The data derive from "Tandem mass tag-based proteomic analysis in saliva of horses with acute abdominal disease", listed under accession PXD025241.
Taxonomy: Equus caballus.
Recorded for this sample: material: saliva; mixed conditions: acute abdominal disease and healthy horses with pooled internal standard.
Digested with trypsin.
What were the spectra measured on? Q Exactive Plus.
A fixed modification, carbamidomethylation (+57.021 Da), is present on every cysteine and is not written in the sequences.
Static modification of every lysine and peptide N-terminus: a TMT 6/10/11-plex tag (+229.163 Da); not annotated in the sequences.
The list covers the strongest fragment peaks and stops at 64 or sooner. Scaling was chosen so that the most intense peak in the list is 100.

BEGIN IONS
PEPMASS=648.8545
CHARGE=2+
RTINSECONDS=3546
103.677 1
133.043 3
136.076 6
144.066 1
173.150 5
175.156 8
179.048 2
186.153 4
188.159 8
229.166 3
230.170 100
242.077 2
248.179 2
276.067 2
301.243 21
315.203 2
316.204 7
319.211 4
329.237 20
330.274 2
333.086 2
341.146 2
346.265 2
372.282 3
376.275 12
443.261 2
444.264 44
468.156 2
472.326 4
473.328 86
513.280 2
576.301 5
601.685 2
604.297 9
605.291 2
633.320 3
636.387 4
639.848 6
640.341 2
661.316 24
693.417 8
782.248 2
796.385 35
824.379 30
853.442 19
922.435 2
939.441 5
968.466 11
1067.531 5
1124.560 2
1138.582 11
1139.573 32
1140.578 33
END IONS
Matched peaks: y1 at 376.28, y2 at 473.33, y3 at 636.39, y4 at 693.42, y5 at 853.44, y6 at 968.47, b1 at 329.24, b2 at 444.26, b3 at 604.30, b4 at 661.32, b5 at 824.38, a1 at 301.24, a3 at 576.30, a4 at 633.32, a5 at 796.39, prec-H2O 2+ at 639.85, prec-NH3 2+ at 640.34, int(DC) at 276.07, int(DCG) at 333.09, immonium C(cam) at 133.04, immonium Y at 136.08, whole tag at 230.17
Possible identities:
#1 VDCGYPK | very strong, 99%
Mods: only the fixed ones
Explained intensity: 73%
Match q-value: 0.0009
Protein match: Trefoil factor 3 (TFF3, F7DVQ8)
Position in protein: 40-46
Species: Equus caballus
Neutral mass: 1295.694 Da
Residues whose order the peaks leave open: none